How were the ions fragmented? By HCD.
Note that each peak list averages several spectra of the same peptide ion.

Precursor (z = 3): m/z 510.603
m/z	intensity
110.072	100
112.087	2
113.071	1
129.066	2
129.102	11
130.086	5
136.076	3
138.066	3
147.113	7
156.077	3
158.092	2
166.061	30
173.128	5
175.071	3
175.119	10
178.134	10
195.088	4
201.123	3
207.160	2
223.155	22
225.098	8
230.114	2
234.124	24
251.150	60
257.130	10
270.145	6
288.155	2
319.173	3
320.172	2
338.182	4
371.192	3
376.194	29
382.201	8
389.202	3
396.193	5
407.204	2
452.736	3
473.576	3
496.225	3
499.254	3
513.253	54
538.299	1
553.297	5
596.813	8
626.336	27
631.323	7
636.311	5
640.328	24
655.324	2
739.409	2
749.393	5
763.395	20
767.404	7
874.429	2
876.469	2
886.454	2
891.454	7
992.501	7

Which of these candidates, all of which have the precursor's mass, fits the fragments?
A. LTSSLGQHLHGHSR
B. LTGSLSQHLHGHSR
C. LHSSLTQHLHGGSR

C.

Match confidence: secure, 99%
Fragment ions: 175.119 is y1, 319.173 is y3, 376.194 is y4, 513.253 is y5, 257.130 is y5 2+, 626.336 is y6, 763.395 is y7, 382.201 is y7 2+, 891.454 is y8, 992.501 is y9, 553.297 is y10 2+, 596.813 is y11 2+, 640.328 is y12 2+, 251.150 is b2, 338.182 is b3, 538.299 is b5, 767.404 is b7, 452.736 is b8 2+, 158.092 is y1-NH3, 496.225 is y5-NH3, 874.429 is y8-NH3, 631.323 is y12-H2O 2+, 407.204 is b4-H2O, 749.393 is b7-H2O, 886.454 is b8-H2O, 223.155 is a2, 739.409 is a7, 173.128 is int SL-CO, 175.071 is int SS, 195.088 is int HG, 201.123 is int SL, 225.098 is int HS, 230.114 is int TQ, 270.145 is int SSL-H2O, 288.155 is int SSL, 389.202 is int SSLT, 110.072 is Imm-H, 112.087 is Imm-R-NH3